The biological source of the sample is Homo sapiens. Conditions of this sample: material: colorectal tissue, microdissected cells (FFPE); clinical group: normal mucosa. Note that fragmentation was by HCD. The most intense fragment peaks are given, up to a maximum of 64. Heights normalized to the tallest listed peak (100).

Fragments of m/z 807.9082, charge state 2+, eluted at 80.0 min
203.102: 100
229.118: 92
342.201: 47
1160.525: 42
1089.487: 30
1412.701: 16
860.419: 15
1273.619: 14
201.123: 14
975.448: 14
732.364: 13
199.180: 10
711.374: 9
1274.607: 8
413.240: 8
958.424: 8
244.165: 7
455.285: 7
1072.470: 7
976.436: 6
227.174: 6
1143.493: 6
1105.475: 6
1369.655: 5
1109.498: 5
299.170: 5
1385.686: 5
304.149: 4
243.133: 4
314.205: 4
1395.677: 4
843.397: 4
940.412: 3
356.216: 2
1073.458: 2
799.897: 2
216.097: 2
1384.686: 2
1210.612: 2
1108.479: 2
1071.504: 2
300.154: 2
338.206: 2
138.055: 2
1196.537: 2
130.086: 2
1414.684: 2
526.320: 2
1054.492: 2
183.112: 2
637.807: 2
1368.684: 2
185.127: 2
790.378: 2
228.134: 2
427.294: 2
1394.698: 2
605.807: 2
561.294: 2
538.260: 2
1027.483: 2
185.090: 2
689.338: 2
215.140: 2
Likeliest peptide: VEILANDQGNRTTPS
Estimated confidence: tentative, 50%
Other candidates: VEIIANDQGNRTTPS [tentative, 50%]
Fragment ions (top candidate):
| m/z | ion |
|---|---|
| 185.090 | y2-H2O |
| 185.127 | int(LA) |
| 199.180 | int(IL-CO) |
| 201.123 | a2 |
| 203.102 | y2 |
| 215.140 | int(EI-CO) |
| 227.174 | int(IL) |
| 229.118 | b2 |
| 243.133 | int(EI) |
| 299.170 | int(LAN) |
| 300.154 | int(TTP) |
| 304.149 | y3 |
| 314.205 | a3 |
| 338.206 | int(EIL-H2O) |
| 342.201 | b3 |
| 356.216 | int(EIL) |
| 455.285 | b4 |
| 526.320 | b5 |
| 561.294 | y5 |
| 605.807 | b11²⁺ |
| 732.364 | y7 |
| 843.397 | y8-NH3 |
| 860.419 | y8 |
| 958.424 | y9-NH3 |
| 975.448 | y9 |
| 1072.470 | y10-NH3 |
| 1089.487 | y10 |
| 1143.493 | y11-NH3 |
| 1160.525 | y11 |
| 1210.612 | b11 |
| 1273.619 | y12 |
| 1368.684 | y13-H2O |
| 1369.655 | y13-NH3 |
| 1394.698 | b13-H2O |
| 1395.677 | b13-NH3 |
| 1412.701 | b13 |